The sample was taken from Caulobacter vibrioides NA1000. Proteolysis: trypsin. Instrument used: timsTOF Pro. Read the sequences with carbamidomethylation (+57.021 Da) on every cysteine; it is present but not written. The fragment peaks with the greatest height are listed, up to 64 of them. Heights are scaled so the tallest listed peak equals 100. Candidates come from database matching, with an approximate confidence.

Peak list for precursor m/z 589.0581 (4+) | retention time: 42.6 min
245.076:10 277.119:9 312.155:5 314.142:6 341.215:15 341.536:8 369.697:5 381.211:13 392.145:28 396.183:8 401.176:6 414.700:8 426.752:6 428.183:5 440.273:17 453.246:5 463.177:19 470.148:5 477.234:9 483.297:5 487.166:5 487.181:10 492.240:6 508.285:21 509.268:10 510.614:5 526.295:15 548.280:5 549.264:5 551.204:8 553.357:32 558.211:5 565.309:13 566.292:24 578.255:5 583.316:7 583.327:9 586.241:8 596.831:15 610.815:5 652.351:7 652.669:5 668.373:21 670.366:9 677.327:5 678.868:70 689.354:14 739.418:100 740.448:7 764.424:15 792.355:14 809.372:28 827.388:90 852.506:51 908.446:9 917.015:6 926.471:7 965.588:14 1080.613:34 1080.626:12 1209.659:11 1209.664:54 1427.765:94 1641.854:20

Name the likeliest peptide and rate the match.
{"QLVGQGEDVAFEDILADIHKR": "99%"}

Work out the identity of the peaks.
y3 = 440.273; y4 = 553.357; y5 = 668.373; y6 = 739.418; y7 = 852.506; y7^2+ = 426.752; y8 = 965.588; y8^2+ = 483.297; y9 = 1080.613; y10 = 1209.659; y11^2+ = 678.868; y12 = 1427.765; y14 = 1641.854; y17^3+ = 652.669; b3 = 341.215; b5 = 526.295; b6 = 583.316; b8 = 827.388; b9 = 926.471; b4-17 = 381.211; b5-18 = 508.285; b5-17 = 509.268; b6-18 = 565.309; b6-17 = 566.292; b8-18 = 809.372; b9-18 = 908.446; internal ED = 245.076; internal FE = 277.119; internal FED = 392.145

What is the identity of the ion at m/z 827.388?
m/z 827.388: b8, the first 8 residues (QLVGQGED), charge 1+.